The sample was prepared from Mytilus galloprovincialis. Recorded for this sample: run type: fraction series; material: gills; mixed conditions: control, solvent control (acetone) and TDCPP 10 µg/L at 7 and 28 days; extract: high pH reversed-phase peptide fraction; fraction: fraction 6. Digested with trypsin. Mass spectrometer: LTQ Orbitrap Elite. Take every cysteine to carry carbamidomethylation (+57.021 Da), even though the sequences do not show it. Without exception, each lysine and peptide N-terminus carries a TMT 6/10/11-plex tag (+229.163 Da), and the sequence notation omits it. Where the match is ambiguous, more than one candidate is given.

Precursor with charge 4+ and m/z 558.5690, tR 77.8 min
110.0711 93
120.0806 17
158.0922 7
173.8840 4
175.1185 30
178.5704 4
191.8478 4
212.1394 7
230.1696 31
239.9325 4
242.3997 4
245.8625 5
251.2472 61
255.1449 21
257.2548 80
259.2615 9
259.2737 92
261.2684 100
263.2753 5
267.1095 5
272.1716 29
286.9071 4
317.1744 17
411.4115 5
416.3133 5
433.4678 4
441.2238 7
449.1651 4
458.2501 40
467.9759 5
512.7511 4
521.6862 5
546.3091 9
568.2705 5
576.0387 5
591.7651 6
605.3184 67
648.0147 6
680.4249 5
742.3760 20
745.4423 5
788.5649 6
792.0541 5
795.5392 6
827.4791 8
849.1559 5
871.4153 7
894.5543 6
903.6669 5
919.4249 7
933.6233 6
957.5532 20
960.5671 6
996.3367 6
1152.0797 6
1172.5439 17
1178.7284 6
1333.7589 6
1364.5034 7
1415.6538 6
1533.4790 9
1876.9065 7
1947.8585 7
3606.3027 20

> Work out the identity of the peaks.
  175.12 y_1 +R
  272.17 y_2 +P
  458.25 y_3 +W
  605.32 y_4 +F
  742.38 y_5 +H
  871.42 y_6 +E
  1172.54 y_9 +ATE
  745.44 b_7^2
  158.09 y_1-NH3
  255.14 y_2-NH3
  441.22 y_3-NH3
  110.07 Imm-H
  120.08 Imm-F
  230.17 cleaved tag

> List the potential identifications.
KKDATEEHFWPR - 0.99

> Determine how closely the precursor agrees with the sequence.
Calc. m/z 558.5690, error +0.1 ppm.

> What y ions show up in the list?
y1, y2, y3, y4, y5, y6 and y9.